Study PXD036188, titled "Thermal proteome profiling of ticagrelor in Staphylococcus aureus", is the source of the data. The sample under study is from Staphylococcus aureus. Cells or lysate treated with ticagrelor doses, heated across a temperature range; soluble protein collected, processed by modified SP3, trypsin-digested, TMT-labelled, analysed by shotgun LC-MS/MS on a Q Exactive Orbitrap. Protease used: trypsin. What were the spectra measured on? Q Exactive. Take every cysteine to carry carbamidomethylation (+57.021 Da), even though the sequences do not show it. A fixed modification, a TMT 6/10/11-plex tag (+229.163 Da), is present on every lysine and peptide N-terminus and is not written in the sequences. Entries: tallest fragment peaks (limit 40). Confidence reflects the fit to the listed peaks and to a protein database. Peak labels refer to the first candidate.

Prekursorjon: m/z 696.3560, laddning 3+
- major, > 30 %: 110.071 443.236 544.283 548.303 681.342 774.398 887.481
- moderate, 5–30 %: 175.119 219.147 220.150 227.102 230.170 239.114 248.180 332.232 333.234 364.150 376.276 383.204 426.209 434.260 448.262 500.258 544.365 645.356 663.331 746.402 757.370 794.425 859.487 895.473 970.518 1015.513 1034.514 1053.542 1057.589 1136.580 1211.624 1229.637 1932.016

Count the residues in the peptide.
It contains 18 residues.

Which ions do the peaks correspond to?
mz,ion
175.119,y(1) +R
443.236,y(5)
544.283,y(6) +T
681.342,y(7) +H
794.425,y(8) +I
895.473,y(9) +T
1053.542,y(11) +SA
434.260,b(2) +GF
548.303,b(3) +N
645.356,b(4) +P
774.398,b(5) +E
887.481,b(6) +L
1034.514,b(7) +M(+15.99)
426.209,y(5)-17
663.331,y(7)-18
1136.580,y(12)-64
757.370,b(5)-17
970.518,b(7)-64
1229.637,b(10)-64
746.402,a(5)
859.487,a(6)
227.102,internal PE
239.114,internal HT
110.071,imm. H
230.170,intact tag

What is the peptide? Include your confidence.
GFNPELM(+15.99)SATIHTPGGGR
Estimated probability: 0.99
Also possible: none

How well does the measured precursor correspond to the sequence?
Error -0.3 ppm vs. calculated m/z 696.3562.